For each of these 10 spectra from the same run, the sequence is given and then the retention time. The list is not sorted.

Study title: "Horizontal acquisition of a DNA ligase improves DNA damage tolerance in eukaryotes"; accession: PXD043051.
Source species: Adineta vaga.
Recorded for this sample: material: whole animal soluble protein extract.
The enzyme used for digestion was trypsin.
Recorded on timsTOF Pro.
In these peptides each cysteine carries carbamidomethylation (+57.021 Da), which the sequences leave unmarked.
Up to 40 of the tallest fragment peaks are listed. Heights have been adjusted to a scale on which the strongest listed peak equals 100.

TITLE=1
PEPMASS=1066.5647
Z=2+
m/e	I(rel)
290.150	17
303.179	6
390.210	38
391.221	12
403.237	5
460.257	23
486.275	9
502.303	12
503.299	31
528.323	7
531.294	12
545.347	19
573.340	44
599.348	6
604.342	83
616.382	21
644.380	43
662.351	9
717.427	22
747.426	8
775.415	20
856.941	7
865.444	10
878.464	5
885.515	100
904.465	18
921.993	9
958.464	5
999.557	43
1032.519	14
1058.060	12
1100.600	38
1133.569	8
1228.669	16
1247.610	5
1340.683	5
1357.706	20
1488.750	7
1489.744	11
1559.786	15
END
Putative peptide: AAFLGLAMEQTNPALTLSQR
Posterior probability: 99%
Runners-up: nothing close
Ion assignments:
y2 303.18
y3 390.21
y4 503.30
y5 604.34
y6 717.43
y8 885.52
y9 999.56
y10 1100.60
y11 1228.67
y12 1357.71
y13 1488.75
y14 1559.79
y16 2+ 865.44
y17 2+ 921.99
b3 290.15
b4 403.24
b5 460.26
b6 573.34
b7 644.38
b8 775.42
b9 904.47
b10 1032.52
b11 1133.57
b12 1247.61
y12-NH3 1340.68
y16-NH3 2+ 856.94
a6 545.35
a7 616.38
a8 747.43
precursor-NH3 2+ 1058.06
y13 iso1 1489.74
Retention time: 81.1 min

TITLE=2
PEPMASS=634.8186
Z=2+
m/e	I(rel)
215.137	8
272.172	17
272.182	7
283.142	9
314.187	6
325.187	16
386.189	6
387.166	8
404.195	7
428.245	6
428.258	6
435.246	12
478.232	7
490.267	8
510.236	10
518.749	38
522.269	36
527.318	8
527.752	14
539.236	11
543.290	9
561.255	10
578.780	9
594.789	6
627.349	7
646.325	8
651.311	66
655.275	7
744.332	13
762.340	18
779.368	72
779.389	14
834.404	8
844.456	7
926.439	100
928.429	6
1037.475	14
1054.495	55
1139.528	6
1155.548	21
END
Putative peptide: ITQFQESYPR
Posterior probability: 99%
Runners-up: nothing close
Ion assignments:
y2 272.17
y4 522.27
y5 651.31
y6 779.37
y7 926.44
y8 1054.50
y8 2+ 527.75
y9 1155.55
b2 215.14
b4 490.27
b7 834.40
y6-NH3 762.34
y8-NH3 1037.48
y8-H2O 2+ 518.75
b3-H2O 325.19
int QFQ 404.20
Retention time: 31.6 min

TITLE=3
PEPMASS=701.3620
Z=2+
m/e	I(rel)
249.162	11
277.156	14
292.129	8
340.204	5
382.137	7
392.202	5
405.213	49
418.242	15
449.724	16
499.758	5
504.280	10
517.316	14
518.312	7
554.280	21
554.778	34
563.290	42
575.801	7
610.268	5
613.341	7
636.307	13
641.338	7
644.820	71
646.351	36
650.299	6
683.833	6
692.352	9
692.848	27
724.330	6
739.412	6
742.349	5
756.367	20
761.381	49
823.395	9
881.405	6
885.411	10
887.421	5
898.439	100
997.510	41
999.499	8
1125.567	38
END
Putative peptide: IYQVHDEVKDR
Posterior probability: 99%
Runners-up: nothing close
Ion assignments:
y3 418.24
y4 517.32
y5 646.35
y6 761.38
y7 898.44
y7 2+ 449.72
y8 997.51
y9 1125.57
y9 2+ 563.29
y10 2+ 644.82
b2 277.16
b3 405.21
b4 504.28
b5 641.34
b6 756.37
b7 885.41
y7-NH3 881.41
y9-H2O 2+ 554.28
y9-NH3 2+ 554.78
y10-NH3 2+ 636.31
a2 249.16
precursor-H2O 2+ 692.35
precursor-NH3 2+ 692.85
int YQ 292.13
int HDE 382.14
Retention time: 21.0 min

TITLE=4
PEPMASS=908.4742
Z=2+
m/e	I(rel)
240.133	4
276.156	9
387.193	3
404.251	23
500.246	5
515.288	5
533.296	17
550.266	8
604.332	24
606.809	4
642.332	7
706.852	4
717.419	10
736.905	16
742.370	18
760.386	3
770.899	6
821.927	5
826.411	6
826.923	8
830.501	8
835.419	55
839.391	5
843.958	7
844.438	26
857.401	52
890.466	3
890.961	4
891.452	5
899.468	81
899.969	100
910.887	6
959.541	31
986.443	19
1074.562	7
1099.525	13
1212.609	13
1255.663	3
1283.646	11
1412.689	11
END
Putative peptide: EVDRLEDELLAEKEK
Posterior probability: 99%
Runners-up: nothing close
Ion assignments:
y2 276.16
y3 404.25
y4 533.30
y5 604.33
y6 717.42
y7 830.50
y8 959.54
y9 1074.56
y12 2+ 736.91
y14 2+ 843.96
b4 500.25
b6 742.37
b7 857.40
b8 986.44
b9 1099.53
b9 2+ 550.27
b10 1212.61
b10 2+ 606.81
b11 1283.65
b11 2+ 642.33
b12 1412.69
b12 2+ 706.85
b13 2+ 770.90
b14 2+ 835.42
y4-H2O 515.29
b7-H2O 839.39
b14-H2O 2+ 826.41
a11 1255.66
precursor-H2O 2+ 899.47
precursor-NH3 2+ 899.97
Retention time: 42.6 min

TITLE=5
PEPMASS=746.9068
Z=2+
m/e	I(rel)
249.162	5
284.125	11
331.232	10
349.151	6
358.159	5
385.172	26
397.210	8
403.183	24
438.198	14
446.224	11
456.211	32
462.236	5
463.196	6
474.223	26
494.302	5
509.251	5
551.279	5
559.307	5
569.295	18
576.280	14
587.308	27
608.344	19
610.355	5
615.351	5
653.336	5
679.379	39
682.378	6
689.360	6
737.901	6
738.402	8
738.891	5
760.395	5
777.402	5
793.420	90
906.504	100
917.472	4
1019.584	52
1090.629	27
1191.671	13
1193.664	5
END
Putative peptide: ATETAILNANYIAK
Posterior probability: 99%
Runners-up: nothing close
Ion assignments:
y3 331.23
y4 494.30
y5 608.34
y6 679.38
y7 793.42
y7 2+ 397.21
y8 906.50
y9 1019.58
y10 1090.63
y11 1191.67
b4 403.18
b5 474.22
b6 587.31
b3-H2O 284.13
b4-H2O 385.17
b5-H2O 456.21
b6-H2O 569.30
b7-H2O 682.38
a5 446.22
a6 559.31
precursor-H2O 2+ 737.90
precursor-NH3 2+ 738.40
int ANY 349.15
int ANYI 462.24
int NANY 463.20
Retention time: 49.5 min

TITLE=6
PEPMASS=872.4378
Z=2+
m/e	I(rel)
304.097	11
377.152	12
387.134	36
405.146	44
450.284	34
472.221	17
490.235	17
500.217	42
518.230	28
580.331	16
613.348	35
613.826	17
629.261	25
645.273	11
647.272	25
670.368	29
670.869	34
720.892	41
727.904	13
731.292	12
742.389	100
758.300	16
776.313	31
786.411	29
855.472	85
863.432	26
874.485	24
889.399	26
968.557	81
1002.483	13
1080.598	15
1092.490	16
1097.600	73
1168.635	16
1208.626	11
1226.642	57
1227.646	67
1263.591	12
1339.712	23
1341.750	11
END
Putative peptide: GDMTLEELIEYFKR
Posterior probability: 99%
Runners-up: nothing close
Ion assignments:
y3 450.28
y4 613.35
y5 742.39
y6 855.47
y7 968.56
y8 1097.60
y9 1226.64
y9 2+ 613.83
y10 2+ 670.37
y11 2+ 720.89
y12 2+ 786.41
b3 304.10
b4 405.15
b5 518.23
b6 647.27
b7 776.31
b8 889.40
b9 1002.48
y9-H2O 1208.63
b4-H2O 387.13
b5-H2O 500.22
b6-H2O 629.26
b7-H2O 758.30
a4 377.15
a5 490.24
precursor-H2O 2+ 863.43
y10 2+ iso1 670.87
y9 iso1 1227.65
Retention time: 88.9 min

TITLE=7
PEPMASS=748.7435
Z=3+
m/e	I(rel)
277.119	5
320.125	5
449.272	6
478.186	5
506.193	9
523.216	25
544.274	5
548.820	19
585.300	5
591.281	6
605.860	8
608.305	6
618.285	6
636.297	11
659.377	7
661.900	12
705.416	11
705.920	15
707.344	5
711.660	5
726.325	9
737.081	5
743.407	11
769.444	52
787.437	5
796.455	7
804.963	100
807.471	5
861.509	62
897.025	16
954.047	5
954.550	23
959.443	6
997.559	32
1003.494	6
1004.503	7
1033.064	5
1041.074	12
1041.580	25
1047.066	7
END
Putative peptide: YSSNALAQSLIAQRPLINER
Posterior probability: 99%
Runners-up: nothing close
Ion assignments:
y7 2+ 449.27
y9 2+ 548.82
y11 2+ 661.90
y12 2+ 705.42
y13 2+ 769.44
y14 2+ 804.96
y15 2+ 861.51
y16 2+ 897.03
y17 2+ 954.05
y18 2+ 997.56
y19 2+ 1041.07
b5 523.22
b6 636.30
b7 707.34
y14-NH3 2+ 796.46
b3-H2O 320.13
b5-NH3 506.19
b6-H2O 618.29
b14-H2O 2+ 743.41
a6 608.31
y12 2+ iso1 705.92
y19 2+ iso1 1041.58
Retention time: 62.1 min

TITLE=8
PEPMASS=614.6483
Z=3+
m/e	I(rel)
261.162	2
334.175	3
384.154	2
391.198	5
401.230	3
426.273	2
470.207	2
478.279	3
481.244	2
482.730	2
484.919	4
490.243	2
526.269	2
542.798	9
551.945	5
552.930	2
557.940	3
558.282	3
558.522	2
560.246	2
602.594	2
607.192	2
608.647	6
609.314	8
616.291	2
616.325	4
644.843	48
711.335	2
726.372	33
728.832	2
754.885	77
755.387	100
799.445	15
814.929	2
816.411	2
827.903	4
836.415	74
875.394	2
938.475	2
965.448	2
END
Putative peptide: GIYGYGFERPSAIQQR
Posterior probability: 99%
Runners-up: nothing close
Ion assignments:
y7 799.45
y8 2+ 478.28
y9 2+ 542.80
y10 2+ 616.33
y11 2+ 644.84
y12 2+ 726.37
y13 2+ 754.89
y14 2+ 836.42
b3 334.18
b4 391.20
y14-NH3 2+ 827.90
precursor-H2O 3+ 608.65
int YGY 384.15
int GFER 490.24
y13 2+ iso1 755.39
Retention time: 43.7 min

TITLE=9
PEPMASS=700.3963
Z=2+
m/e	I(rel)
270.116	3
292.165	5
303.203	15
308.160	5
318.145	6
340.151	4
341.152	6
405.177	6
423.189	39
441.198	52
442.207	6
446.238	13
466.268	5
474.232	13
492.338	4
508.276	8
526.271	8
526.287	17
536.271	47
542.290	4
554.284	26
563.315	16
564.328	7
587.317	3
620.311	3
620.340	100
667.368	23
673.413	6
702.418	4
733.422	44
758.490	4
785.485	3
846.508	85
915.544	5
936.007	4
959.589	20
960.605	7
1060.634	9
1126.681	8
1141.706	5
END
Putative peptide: [Gln->pyro-Glu]-QVETILLGPYGVK
Posterior probability: 99%
Runners-up: nothing close
Ion assignments:
y3 303.20
y4 466.27
y5 563.32
y6 620.34
y7 733.42
y8 846.51
y9 959.59
y10 1060.63
b3 340.15
b4 441.20
b5 554.28
b6 667.37
b4-H2O 423.19
b5-H2O 536.27
a5 526.29
int GPY 318.15
Retention time: 88.2 min

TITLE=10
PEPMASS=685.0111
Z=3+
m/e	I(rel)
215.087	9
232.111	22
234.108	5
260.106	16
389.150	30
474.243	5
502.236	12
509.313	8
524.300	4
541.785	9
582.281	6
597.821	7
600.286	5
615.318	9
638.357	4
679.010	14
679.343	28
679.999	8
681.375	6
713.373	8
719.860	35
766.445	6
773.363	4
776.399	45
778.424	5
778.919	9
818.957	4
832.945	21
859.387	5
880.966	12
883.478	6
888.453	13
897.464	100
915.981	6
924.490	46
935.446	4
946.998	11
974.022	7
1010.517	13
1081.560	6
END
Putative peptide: CVELIDEIAEDKESFKK
Posterior probability: 99%
Runners-up: nothing close
Ion assignments:
y4 509.31
y5 638.36
y6 766.45
y8 1010.52
y9 1081.56
y10 2+ 597.82
y12 2+ 719.86
y13 2+ 776.40
y14 2+ 832.95
y15 2+ 897.46
y16 2+ 947.00
b2 260.11
b3 389.15
b4 502.24
b5 615.32
b7 859.39
y15-H2O 2+ 888.45
a2 232.11
precursor-H2O 3+ 679.01
precursor-NH3 3+ 679.34
Retention time: 53.2 min